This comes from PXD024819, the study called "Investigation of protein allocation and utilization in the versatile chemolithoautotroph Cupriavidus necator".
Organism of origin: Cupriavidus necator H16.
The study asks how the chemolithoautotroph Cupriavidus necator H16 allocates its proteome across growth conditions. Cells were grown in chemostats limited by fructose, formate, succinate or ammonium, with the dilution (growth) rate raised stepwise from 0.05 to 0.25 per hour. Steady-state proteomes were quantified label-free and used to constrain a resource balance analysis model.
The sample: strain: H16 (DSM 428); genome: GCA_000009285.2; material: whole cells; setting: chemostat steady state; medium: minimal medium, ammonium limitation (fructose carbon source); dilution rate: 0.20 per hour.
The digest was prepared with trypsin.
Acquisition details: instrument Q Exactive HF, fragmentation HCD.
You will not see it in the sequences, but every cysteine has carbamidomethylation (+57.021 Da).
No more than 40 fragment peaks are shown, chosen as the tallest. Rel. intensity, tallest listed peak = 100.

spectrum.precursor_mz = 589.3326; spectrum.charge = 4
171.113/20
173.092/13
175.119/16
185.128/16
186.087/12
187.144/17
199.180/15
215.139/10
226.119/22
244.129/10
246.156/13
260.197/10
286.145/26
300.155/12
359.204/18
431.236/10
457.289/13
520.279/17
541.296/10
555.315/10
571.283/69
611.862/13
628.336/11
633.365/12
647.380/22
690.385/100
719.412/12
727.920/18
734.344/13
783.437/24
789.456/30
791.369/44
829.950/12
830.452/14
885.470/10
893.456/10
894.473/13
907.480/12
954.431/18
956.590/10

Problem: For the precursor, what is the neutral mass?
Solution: A neutral mass of 2353.301 Da follows from (m/z − 1.00728) × 4.

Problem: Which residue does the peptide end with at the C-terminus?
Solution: Lysine, symbol K.

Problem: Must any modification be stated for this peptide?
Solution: Nope.

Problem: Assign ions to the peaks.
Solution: 260.197 [y2 +LK], 520.279 [y4 +EM], 633.365 [y5 +I], 690.385 [y6 +G], 789.456 [y7 +V], 244.129 [b2 +DK], 541.296 [b5 +PTV], 555.315 [b10²⁺], 611.862 [b11²⁺ +I], 647.380 [b12²⁺ +A], 719.412 [b14²⁺ +SG], 783.437 [b15²⁺ +Q], 226.119 [b2-H2O], 300.155 [internal GIE]

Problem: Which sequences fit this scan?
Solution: DKPTVVALREIASGQVGIEMLK (confidence 99%)
Probably mixed in: TALGVVMAAYGYPDSPR, charge 3, m/z 589.96; its peaks: 173.092 [b2], 175.119 [y1], 359.204 [y3], 571.283 [y5], 734.344 [y6], 791.369 [y7], 954.431 [y8]